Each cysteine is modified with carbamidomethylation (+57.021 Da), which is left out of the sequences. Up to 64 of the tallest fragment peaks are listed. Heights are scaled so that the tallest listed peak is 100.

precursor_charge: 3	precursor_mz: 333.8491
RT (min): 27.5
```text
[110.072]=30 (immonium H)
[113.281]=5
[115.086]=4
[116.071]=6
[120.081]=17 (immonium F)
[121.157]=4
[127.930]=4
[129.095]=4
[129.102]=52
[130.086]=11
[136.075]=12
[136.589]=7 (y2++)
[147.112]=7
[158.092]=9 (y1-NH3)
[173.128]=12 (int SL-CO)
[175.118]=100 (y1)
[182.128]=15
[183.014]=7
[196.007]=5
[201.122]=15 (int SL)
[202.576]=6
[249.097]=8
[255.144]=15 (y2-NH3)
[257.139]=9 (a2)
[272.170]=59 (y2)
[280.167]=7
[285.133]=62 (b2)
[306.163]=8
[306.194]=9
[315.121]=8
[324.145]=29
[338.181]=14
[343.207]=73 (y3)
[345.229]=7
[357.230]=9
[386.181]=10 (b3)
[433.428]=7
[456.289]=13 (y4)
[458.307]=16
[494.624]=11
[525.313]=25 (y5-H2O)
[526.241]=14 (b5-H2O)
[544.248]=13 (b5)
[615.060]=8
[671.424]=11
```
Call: HFTASLAPR - confident
Mass error: -4.3 ppm | Matched intensity: 62% | Bond coverage: 6 of 8 | Protein match: Kelch-like protein 22 (KLHL22, Q53GT1) | Residues: 330-338 | Taxon: Homo sapiens | Neutral mass: 998.525 Da | Order taken from the database: H1-F2, A4-S5

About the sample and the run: This sample is of Homo sapiens origin. The digestion used trypsin. Fragmentation: HCD.